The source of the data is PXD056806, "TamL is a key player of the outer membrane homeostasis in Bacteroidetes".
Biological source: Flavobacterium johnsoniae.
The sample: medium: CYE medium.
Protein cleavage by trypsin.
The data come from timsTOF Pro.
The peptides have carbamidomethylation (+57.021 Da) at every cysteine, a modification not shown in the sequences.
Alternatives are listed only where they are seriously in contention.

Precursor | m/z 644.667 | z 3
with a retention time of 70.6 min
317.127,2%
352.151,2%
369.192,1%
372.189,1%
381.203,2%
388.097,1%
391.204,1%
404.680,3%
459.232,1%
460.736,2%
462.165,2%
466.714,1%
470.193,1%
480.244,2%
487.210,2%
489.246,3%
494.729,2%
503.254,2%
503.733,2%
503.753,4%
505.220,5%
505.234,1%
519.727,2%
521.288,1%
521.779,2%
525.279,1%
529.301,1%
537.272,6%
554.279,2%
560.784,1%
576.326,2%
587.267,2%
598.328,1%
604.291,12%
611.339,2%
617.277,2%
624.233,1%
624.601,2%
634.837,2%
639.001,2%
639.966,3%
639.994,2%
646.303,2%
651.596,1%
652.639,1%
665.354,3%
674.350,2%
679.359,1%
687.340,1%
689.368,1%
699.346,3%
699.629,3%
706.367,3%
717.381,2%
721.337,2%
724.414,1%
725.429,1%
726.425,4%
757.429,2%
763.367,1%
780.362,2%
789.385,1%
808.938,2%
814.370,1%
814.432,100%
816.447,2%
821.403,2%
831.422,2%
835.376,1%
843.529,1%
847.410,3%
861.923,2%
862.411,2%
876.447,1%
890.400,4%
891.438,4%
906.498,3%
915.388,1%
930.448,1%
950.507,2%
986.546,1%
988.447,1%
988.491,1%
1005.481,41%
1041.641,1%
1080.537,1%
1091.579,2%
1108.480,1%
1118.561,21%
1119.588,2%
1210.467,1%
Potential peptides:
1. NAMKEFGIGGIPIVDENK [90%]
Mods: none
Share of listed intensity explained: 60%
Cleavages seen: 8 of 17
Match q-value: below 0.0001
Species: Flavobacterium johnsoniae
Measured neutral mass: 1930.979 Da
Residues the ladder does not order: N1-M3, K4-F6, G7-I8, D15-K18
Marked peaks: y4 (505.220); y5 (604.291); y6 (717.381); y7 (814.432); y10(2+) (521.288); b3 (317.127); b6 (721.337); b8 (891.438); b10 (1005.481); b10(2+) (503.254); b11 (1118.561); y3-H2O (372.189); y4-H2O (487.210); y5-NH3 (587.267); b9-H2O (930.448); b10-NH3 (988.447); b10-NH3(2+) (494.729); prec-NH3(3+) (639.001); int PIVDE (554.279)